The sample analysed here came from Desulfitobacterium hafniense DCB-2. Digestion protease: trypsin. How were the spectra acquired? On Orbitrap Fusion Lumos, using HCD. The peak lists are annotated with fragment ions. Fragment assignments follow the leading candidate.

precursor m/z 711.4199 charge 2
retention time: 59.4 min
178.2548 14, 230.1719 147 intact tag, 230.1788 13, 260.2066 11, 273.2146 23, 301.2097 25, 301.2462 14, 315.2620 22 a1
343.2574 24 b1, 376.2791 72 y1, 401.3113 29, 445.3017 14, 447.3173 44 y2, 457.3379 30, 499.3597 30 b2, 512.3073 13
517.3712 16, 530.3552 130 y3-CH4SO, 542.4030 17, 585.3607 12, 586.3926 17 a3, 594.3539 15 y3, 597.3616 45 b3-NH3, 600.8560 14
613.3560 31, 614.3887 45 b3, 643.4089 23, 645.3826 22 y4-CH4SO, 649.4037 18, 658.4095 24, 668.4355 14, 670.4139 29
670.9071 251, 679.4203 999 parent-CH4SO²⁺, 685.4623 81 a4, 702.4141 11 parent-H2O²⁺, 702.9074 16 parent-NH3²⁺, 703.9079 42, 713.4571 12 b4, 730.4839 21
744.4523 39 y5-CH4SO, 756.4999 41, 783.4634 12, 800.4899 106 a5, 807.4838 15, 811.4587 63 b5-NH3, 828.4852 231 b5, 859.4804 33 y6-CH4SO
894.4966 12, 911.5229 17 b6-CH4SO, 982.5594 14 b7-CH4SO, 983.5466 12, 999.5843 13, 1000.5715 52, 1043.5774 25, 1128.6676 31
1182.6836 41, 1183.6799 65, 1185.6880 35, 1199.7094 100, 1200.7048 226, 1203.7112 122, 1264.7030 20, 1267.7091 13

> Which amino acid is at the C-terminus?
The residue is lysine (K).

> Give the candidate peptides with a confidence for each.
1) [TMT6plex]-IRDVDM[Oxidation]AK[TMT6plex] (near certain, 99%)

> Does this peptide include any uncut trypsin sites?
1, located after R2.

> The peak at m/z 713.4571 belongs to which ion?
The signal at m/z 713.4571 corresponds to b4, namely the first 4 residues (IRDV), charge 1+.

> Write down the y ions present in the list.
y1, y2 and y3.

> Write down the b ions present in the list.
b1, b2, b3, b4 and b5.